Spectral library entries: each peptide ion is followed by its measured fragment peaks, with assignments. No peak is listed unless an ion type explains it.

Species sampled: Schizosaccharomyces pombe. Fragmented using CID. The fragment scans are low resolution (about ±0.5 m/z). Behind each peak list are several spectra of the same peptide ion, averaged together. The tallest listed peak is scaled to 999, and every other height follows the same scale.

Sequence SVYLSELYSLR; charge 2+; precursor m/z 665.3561
288.30 / 168 (y2+)
350.20 / 167 (b3+)
375.30 / 869 (y3+)
435.30 / 66 (a4+)
445.20 / 84 (b4-H2O+)
463.20 / 172 (b4+)
532.30 / 84 (b5-H2O+)
538.30 / 999 (y4+)
550.30 / 106 (b5+)
563.30 / 222 (y9-H2O++)
572.30 / 700 (y9++)
651.40 / 406 (y5+)
652.30 / 111 (y5+ 13C)
656.40 / 598 (p-H2O++)
679.30 / 72 (b6+)
774.30 / 466 (b7-H2O+)
780.40 / 376 (y6+)
792.30 / 386 (b7+)
793.40 / 53 (b7+ 13C)
867.40 / 992 (y7+)
868.60 / 80 (y7+ 13C)
937.40 / 435 (b8-H2O+)
955.40 / 495 (b8+)
956.40 / 55 (b8+ 13C)
980.50 / 313 (y8+)
1024.40 / 132 (b9-H2O+)
1042.40 / 195 (b9+)
1143.60 / 534 (y9+)
1144.70 / 71 (y9+ 13C)
1155.50 / 117 (b10+)
Conf.: 99%

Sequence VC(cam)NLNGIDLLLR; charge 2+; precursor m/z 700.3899
260.20 / 169 (b2+)
288.10 / 196 (y2+)
401.40 / 209 (y3+)
459.30 / 127 (a4+)
487.40 / 226 (b4+)
514.50 / 205 (y4+)
601.20 / 160 (b5+)
629.50 / 999 (y5+)
630.40 / 262 (y5+ 13C)
651.10 / 306 (y11++)
691.70 / 825 (p-H2O++)
742.40 / 229 (y6+)
754.40 / 283 (b7-NH3+)
799.50 / 521 (y7+)
869.50 / 122 (b8-NH3+)
913.60 / 660 (y8+)
914.50 / 307 (y8+ 13C)
999.50 / 114 (b9+)
1026.50 / 160 (y9+)
1095.60 / 119 (b10-NH3+)
1112.50 / 164 (b10+)
1123.70 / 152 (y10-NH3+)
1140.70 / 556 (y10+)
1141.50 / 297 (y10+ 13C)
Conf.: 99%

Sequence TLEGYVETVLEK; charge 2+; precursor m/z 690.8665
215.10 / 84 (b2+)
344.20 / 68 (b3+)
389.30 / 176 (y3+)
488.30 / 139 (y4+)
546.30 / 171 (b5-H2O+)
564.30 / 134 (b5+)
574.80 / 69 (y10-H2O++)
583.90 / 216 (y10++)
589.30 / 280 (y5+)
640.40 / 87 (y11++)
645.30 / 214 (b6-H2O+)
681.90 / 392 (p-H2O++)
718.50 / 590 (y6+)
719.40 / 84 (y6+ 13C)
774.30 / 70 (b7-H2O+)
792.40 / 105 (b7+)
817.40 / 731 (y7+)
818.50 / 176 (y7+ 13C)
893.40 / 80 (b8+)
974.40 / 99 (b9-H2O+)
980.50 / 199 (y8+)
992.40 / 80 (b9+)
1037.50 / 648 (y9+)
1038.60 / 122 (y9+ 13C)
1166.50 / 999 (y10+)
1167.60 / 205 (y10+ 13C)
Conf.: 99%

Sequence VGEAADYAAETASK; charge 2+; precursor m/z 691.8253
234.20 / 94 (y2+)
258.20 / 141 (a3+)
286.10 / 71 (b3+)
305.30 / 89 (y3+)
329.20 / 71 (a4+)
357.10 / 123 (b4+)
400.20 / 78 (a5+)
406.30 / 248 (y4+)
407.30 / 86 (y4+ 13C)
428.30 / 147 (b5+)
517.20 / 75 (y5-H2O+)
525.20 / 124 (b6-H2O+)
535.40 / 274 (y5+)
536.40 / 83 (y5+ 13C)
543.30 / 196 (b6+)
606.30 / 500 (y6+)
607.30 / 137 (y6+ 13C)
633.40 / 77 (y13-H2O++)
642.30 / 118 (y13++)
659.40 / 125 (y7-H2O+)
677.40 / 701 (y7+)
678.40 / 196 (y7+ 13C)
682.80 / 735 (p-H2O++)
706.30 / 138 (b7+)
759.50 / 86 (b8-H2O+)
777.30 / 214 (b8+)
840.50 / 622 (y8+)
841.40 / 189 (y8+ 13C)
848.50 / 150 (b9+)
955.50 / 999 (y9+)
956.40 / 364 (y9+ 13C)
977.30 / 184 (b10+)
978.40 / 83 (b10+ 13C)
1026.40 / 645 (y10+)
1027.50 / 217 (y10+ 13C)
1060.50 / 84 (b11-H2O+)
1079.40 / 67 (y11-H2O+)
1097.50 / 385 (y11+)
1098.60 / 140 (y11+ 13C)
1283.40 / 89 (y13+)
Conf.: 99%